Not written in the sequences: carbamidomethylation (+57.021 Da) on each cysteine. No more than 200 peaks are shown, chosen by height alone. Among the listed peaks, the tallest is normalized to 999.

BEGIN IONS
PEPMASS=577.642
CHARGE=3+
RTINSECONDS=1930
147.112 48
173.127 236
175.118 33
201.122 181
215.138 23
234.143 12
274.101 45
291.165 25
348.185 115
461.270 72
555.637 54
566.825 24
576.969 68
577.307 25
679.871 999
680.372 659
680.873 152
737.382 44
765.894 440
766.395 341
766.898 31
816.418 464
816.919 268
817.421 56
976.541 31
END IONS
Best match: VTGDPERPYGVVLGGSK (prob. 99%)
PTMs: none | Chemical formula: C76H123N21O25 | Calculated monoisotopic mass: 1729.8999 Da | Explained intensity: 95% | Backbone bonds with an ion: 11 of 16 | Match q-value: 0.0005 | Observed mass: 1729.904 Da
Fragment assignments: 679.871 (y13²⁺), 680.372 (y13²⁺+i), 816.418 (y16²⁺), 765.894 (y15²⁺), 766.395 (y15²⁺+i), 816.919 (y16²⁺+i), 173.127 (a2), 201.122 (b2), 680.873 (y13²⁺+2i), 348.185 (y4), 461.270 (y5), 817.421 (y16²⁺+2i), 147.112 (y1), 274.101 (internal-TGD), 737.382 (y14²⁺), 976.541 (y10), 766.898 (y15²⁺+2i), 291.165 (y3), 566.825 (y11²⁺), 234.143 (y2)

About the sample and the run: Protease for the digest: trypsin. Instrument for these spectra: Q Exactive HF.